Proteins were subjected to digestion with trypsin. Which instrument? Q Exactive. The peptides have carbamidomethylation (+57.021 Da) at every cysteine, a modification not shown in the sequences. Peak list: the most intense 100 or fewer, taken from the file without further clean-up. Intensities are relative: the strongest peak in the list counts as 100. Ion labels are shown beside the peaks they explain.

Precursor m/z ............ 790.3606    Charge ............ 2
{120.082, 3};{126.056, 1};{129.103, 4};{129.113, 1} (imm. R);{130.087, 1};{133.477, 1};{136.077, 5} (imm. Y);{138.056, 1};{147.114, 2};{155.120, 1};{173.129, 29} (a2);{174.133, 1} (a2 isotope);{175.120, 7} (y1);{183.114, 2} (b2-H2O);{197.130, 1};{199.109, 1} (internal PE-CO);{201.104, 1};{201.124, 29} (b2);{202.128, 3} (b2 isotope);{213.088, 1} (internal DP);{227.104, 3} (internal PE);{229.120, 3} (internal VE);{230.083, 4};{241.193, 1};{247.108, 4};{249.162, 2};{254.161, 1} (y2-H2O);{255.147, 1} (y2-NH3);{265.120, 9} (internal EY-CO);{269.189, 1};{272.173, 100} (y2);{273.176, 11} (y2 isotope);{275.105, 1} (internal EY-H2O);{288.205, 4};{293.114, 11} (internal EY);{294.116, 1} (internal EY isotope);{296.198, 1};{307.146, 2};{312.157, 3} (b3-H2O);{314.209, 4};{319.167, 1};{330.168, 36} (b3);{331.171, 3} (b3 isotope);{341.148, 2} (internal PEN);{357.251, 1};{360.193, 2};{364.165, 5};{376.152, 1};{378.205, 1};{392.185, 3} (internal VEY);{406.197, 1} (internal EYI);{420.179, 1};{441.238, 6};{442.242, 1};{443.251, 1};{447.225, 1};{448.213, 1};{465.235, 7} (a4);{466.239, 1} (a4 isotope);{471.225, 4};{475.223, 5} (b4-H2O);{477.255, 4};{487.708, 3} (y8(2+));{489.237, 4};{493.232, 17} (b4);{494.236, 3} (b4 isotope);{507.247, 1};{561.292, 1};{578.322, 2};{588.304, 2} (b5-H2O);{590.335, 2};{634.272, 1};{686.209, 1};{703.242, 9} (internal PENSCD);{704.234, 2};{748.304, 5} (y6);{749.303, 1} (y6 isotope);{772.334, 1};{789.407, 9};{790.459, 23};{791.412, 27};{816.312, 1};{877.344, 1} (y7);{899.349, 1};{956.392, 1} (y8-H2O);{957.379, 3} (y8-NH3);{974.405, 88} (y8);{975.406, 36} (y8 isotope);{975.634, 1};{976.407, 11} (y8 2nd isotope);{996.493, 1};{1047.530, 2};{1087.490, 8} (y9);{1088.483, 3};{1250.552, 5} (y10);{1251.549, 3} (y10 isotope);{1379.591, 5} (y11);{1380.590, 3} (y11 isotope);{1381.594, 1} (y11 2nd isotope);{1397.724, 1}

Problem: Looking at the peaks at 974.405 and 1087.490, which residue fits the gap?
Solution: The spacing comes out at 113.085. That corresponds to leucine or isoleucine (L/I), residue mass 113.084.

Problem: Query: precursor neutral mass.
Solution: 1578.707 Da. Working: subtract the proton mass 1.00728 from the m/z, then multiply by 2.

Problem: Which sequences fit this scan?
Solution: {"TVEYIPENSCDPR": "very high, 99%"}

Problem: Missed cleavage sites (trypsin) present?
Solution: None present.

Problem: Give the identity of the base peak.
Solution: Ion: y2. m/z: 272.173. Corresponds to the last 2 residues (PR), charge 1+.

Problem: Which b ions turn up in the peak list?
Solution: b2, b3 and b4.

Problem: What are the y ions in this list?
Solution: y1, y2, y6, y7, y8, y9, y10 and y11.